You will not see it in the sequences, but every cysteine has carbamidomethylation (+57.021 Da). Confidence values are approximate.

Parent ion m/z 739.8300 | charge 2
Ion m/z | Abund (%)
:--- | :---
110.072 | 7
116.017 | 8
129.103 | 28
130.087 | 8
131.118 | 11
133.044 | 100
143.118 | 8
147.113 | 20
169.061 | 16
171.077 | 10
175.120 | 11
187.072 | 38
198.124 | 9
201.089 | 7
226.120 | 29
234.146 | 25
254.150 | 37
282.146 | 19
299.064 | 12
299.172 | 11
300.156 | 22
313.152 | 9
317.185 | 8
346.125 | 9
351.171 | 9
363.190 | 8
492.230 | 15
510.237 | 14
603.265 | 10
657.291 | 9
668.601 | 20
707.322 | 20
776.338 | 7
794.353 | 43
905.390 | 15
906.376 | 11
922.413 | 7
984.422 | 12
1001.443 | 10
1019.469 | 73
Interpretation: EGICPQSSQEESK [firm]
Formula: C58H95N17O26S
Precursor error: +6.7 ppm
Explained intensity: 73%
Cleavages seen: 10 of 12
Protein match: Transferrin-like domain-containing protein (Tf, H0UWJ0)
Species: Cavia porcellus
Measured neutral mass: 1477.645 Da
Order not fixed by the main ion series: E1-G2, S8-Q9
Peak identities:
* 129.10 = y1-H2O
* 130.09 = y1-NH3
* 133.04 = imm. C(cam)
* 147.11 = y1
* 169.06 = b2-H2O
* 187.07 = b2
* 198.12 = int. PQ-CO
* 226.12 = int. PQ
* 234.15 = y2
* 282.15 = b3-H2O
* 300.16 = b3
* 313.15 = int. PQS
* 346.13 = int. EES
* 363.19 = y3
* 492.23 = y4
* 510.24 = y9++
* 603.27 = y5-NH3
* 707.32 = y6
* 776.34 = y7-H2O
* 794.35 = y7
* 905.39 = y8-NH3
* 922.41 = y8
* 1019.47 = y9

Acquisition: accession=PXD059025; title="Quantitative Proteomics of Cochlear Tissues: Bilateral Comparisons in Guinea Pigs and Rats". Species listed for the study: Rattus norvegicus and Cavia porcellus. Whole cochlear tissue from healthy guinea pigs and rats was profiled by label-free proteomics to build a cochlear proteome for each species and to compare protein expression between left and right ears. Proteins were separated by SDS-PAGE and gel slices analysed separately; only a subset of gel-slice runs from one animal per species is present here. Experimental condition: run type: fraction series; material: cochlea (whole tissue); health: healthy; extract: SDS-PAGE in-gel trypsin digest; fraction: gel slice 3. Proteolysis: trypsin. Peptides were fragmented with HCD and the spectra were recorded on Q Exactive.